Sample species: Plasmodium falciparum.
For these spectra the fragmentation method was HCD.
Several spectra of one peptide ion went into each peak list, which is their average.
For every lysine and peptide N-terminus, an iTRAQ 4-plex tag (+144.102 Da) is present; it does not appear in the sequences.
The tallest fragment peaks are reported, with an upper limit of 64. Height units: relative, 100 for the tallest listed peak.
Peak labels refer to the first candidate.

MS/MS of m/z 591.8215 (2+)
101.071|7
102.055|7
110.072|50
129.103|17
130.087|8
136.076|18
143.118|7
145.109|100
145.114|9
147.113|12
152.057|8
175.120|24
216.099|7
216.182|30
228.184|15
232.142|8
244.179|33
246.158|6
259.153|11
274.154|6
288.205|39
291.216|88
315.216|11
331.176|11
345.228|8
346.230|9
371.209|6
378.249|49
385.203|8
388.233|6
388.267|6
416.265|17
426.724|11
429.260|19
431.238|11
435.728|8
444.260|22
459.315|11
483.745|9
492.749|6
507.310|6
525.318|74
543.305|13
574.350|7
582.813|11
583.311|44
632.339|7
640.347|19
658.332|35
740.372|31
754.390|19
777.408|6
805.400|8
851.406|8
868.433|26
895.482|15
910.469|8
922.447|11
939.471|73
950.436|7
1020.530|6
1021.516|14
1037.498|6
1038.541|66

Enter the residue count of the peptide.
8 residues.

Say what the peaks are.
y1 = 291.216, y2 = 378.249, y3 = 525.318, y4 = 640.347, y5 = 754.390, y6 = 868.433, y7 = 939.471, b1 = 244.179, b2 = 315.216, b3 = 429.260, b4 = 543.305, b5 = 658.332, b6 = 805.400, y3-H2O = 507.310, y6-NH3 = 851.406, y7-NH3 = 922.447, a1 = 216.182, a6 = 777.408, precursor-NH3²⁺ = 583.311, whole tag = 145.109

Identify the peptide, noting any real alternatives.
VANNDFSK - high

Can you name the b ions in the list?
b1, b2, b3, b4, b5 and b6.

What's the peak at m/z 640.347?
Assignment for m/z 640.347: y4, i.e. the last 4 residues (DFSK), charge 1+.